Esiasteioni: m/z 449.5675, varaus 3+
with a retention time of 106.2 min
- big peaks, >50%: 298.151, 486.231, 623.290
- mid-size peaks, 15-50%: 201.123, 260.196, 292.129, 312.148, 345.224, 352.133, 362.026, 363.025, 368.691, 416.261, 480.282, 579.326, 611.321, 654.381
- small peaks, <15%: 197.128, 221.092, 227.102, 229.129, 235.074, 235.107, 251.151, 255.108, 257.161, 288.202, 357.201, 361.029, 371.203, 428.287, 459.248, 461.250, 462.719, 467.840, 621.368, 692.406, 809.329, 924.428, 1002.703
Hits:
- DRVDHIMGYLK 0.99
Chemical formula: C59H95N17O17S
Share of listed intensity explained: 48%
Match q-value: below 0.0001
Stretches of unproven order: D1-V3, L10-K11
Explained peaks: {"internal GY": 221.092, "b4-NH3^2": 235.107, "internal HI": 251.151, "b2-NH3": 255.108, "y2": 260.196, "b5^2": 312.148, "internal MGY": 352.133, "b6^2": 368.691, "b3": 371.203, "b8^2": 462.719, "y4": 480.282, "b4": 486.231, "y5": 611.321, "b5": 623.290, "b8": 924.428}
Further peaks fit a co-eluting peptide: KVLSPELYAVAR (3+), giving y3 345.224, y4 416.261, b4 428.287, y5 579.326, b6 654.381, y6 692.406

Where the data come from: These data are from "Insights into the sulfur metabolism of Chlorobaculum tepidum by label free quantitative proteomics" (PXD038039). Source organism: Chlorobaculum tepidum TLS. Sample details: material: whole cell lysate; time: 20 hours post incubation. Enzymatic digestion was performed using trypsin. Ion dissociation was performed by HCD.